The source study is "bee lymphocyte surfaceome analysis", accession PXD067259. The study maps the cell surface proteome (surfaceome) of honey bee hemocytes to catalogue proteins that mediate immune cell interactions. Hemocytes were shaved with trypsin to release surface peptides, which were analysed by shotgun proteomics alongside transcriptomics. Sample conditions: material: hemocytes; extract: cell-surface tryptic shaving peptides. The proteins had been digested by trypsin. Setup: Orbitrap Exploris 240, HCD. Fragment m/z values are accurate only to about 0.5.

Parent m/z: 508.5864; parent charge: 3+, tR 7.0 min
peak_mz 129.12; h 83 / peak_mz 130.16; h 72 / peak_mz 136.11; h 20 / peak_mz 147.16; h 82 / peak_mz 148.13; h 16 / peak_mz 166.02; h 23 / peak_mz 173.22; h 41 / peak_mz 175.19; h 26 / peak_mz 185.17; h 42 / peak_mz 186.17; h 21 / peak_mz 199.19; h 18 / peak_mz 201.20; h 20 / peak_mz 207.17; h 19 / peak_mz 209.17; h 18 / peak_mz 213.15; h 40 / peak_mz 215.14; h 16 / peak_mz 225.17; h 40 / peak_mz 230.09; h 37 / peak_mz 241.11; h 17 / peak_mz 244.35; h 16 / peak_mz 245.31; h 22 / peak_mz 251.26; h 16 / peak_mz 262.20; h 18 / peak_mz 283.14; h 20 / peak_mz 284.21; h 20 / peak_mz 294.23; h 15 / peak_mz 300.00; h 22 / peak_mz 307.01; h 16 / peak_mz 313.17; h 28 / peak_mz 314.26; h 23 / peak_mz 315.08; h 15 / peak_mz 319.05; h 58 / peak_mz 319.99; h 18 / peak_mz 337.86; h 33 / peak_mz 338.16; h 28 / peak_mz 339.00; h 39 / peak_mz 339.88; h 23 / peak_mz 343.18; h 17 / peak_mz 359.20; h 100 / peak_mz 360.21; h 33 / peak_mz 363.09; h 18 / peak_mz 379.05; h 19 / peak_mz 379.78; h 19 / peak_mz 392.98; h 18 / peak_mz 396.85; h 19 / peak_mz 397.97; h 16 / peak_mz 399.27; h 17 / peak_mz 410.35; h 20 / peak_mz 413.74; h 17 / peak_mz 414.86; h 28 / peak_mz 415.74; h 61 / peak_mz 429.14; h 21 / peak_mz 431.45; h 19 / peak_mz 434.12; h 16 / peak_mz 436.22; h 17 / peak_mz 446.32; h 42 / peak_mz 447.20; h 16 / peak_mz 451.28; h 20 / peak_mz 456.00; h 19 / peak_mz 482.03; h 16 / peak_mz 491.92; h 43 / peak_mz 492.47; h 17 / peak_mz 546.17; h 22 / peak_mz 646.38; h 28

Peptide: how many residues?
14 residues in total.

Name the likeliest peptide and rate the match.
SSIHSHTQTVSPDK
Reliability: 99%

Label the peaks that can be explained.
* 359.20 = y3+
* 129.12 = y1-H2O+
* 147.16 = y1+
* 446.32 = y4+
* 213.15 = b4++
* 360.21 = y3+ isotope
* 646.38 = y6+
* 175.19 = b2+
* 262.20 = y2+
* 447.20 = y4+ isotope

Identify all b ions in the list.
b2 and b4.

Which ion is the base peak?
The ion observed at m/z 359.20 is y3+. It represents the last 3 residues (PDK), charge 1+.

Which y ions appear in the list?
y1, y2, y3, y4 and y6.

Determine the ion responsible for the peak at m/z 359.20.
What appears at m/z 359.20 is y3+, namely the last 3 residues (PDK), charge 1+.